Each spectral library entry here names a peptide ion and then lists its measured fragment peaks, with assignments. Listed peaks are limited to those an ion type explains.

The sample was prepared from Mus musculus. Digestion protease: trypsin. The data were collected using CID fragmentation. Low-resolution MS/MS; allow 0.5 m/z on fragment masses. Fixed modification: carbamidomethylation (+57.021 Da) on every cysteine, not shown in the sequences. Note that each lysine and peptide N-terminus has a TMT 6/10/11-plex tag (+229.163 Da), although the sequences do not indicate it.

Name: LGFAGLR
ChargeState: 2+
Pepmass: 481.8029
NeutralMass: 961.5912
	158.2/137 [y1-NH3]
	175.2/333 [y1]
	271.2/67 [y2-NH3]
	315.3/158 [a1]
	328.2/130 [y3-NH3]
	343.3/284 [b1]
	345.2/38 [y3]
	399.2/57 [y4-NH3]
	400.3/76 [b2]
	416.2/70 [y4]
	417.2/14 [y4 isotope]
	472.9/763 [parent-H2O++]
	519.3/44 [a3]
	547.2/298 [b3]
	563.3/80 [y5]
	618.4/358 [b4]
	619.4/20 [b4 isotope]
	620.4/765 [y6]
	675.3/999 [b5]
	676.3/87 [b5 isotope]
	788.4/827 [b6]
	789.3/121 [b6 isotope]
//
Chance of being right: 99%